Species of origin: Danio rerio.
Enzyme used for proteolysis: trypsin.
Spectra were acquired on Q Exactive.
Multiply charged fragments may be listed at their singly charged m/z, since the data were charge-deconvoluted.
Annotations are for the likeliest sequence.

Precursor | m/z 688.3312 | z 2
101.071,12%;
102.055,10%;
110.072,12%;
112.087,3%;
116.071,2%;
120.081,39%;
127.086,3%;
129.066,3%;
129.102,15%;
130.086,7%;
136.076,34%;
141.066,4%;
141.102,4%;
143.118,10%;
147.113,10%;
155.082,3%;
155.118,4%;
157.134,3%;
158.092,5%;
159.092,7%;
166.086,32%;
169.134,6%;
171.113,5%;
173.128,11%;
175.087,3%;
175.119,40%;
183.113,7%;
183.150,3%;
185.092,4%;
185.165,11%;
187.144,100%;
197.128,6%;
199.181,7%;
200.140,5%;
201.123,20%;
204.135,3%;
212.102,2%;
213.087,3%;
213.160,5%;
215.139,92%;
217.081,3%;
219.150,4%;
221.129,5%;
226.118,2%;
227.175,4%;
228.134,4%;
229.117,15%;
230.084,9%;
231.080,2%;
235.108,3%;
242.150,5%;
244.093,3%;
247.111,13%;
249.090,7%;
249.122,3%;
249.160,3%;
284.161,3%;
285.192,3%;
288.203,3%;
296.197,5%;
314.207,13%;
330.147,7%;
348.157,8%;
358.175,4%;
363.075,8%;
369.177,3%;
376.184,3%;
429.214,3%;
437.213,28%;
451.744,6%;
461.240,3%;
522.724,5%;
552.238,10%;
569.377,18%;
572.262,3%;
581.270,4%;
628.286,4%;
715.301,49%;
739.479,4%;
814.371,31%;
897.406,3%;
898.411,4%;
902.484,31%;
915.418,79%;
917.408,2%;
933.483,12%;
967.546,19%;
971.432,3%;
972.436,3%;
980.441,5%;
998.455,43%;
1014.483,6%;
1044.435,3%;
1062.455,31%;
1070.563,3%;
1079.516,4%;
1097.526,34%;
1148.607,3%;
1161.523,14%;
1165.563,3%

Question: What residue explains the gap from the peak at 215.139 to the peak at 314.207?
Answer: Gap of 99.068 observed, consistent with residue mass 99.068 for valine (V).

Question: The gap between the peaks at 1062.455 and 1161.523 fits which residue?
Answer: Subtraction gives 99.068, which matches the residue mass of valine (V) (99.068).

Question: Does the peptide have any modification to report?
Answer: Yes, the following: oxidation on M4.

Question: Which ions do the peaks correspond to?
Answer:
y(1) 175.119
y(3) 437.213
y(4) 552.238
y(5) 715.301
y(6) 814.371
y(7) 915.418
y(8) 1062.455
y(9) 1161.523
y(9)²⁺ 581.270
b(2) 215.139
b(3) 314.207
b(4) 461.240
y(1)-NH3 158.092
y(7)-H2O 897.406
y(8)-CH4SO 998.455
y(8)-H2O 1044.435
y(8)-H2O²⁺ 522.724
y(9)-CH4SO 1097.526
y(9)-H2O²⁺ 572.262
b(2)-H2O 197.128
b(3)-H2O 296.197
a(2) 187.144
TV-CO internal 173.128
TV-H2O internal 183.113
LV-CO internal 185.165
TV internal 201.123
LV internal 213.160
M[Oxidation]T-H2O internal 231.080
VM[Oxidation] internal 247.111
M[Oxidation]T internal 249.090
VM[Oxidation]T-H2O internal 330.147
VM[Oxidation]T internal 348.157
immonium R-NH3 112.087
immonium F 120.081
immonium Y 136.076
y(7)-H2O+i 898.411

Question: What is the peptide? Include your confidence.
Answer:
* TLVM[Oxidation]TVYDFDR (0.99)

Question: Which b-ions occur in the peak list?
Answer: b2, b3 and b4.